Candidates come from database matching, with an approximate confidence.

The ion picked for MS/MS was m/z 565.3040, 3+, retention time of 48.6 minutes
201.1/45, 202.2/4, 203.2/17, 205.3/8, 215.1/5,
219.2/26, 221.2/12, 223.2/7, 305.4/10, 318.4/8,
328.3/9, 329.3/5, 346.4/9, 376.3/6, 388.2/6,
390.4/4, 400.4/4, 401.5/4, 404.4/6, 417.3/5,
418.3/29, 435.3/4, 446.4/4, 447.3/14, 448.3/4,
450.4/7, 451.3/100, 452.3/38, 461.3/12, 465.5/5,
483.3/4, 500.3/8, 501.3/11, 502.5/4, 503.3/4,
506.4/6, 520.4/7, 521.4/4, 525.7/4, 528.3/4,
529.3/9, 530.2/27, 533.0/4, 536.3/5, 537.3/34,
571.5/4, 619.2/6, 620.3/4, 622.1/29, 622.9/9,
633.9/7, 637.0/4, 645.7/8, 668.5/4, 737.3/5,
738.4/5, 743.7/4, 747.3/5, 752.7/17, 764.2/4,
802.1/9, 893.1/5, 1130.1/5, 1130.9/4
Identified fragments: 318.4 is y3(2+), 451.3 is y1, 452.3 is y1 M+1, 503.3 is y6(2+), 530.2 is b8(2+), 622.1 is b10(2+), 752.7 is y10(2+)
Proposed peptide: [Acetyl]-M[Oxidation]DVERLQEALK[iTRAQ8plex] [strong, 90%]
Precursor error: -7.2 ppm; Intensity explained: 32%; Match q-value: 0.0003; From protein: Protein phosphatase 4, regulatory subunit 2 (Ppp4r2, D4A8H5); Protein positions: 1-11; Neutral mass: 1692.890 Da; Order not fixed by the main ion series: D2-R5, L6-E8, A9-L10

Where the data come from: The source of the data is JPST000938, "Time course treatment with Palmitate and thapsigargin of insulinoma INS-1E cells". The material is from Rattus rattus. Experimental condition: material: INS-1E insulinoma cells; strain: INS-1E. Proteolytic enzyme: trypsin. Spectra were recorded on LTQ Orbitrap Velos using CID fragmentation. The fragment scans are low resolution (about ±0.5 m/z).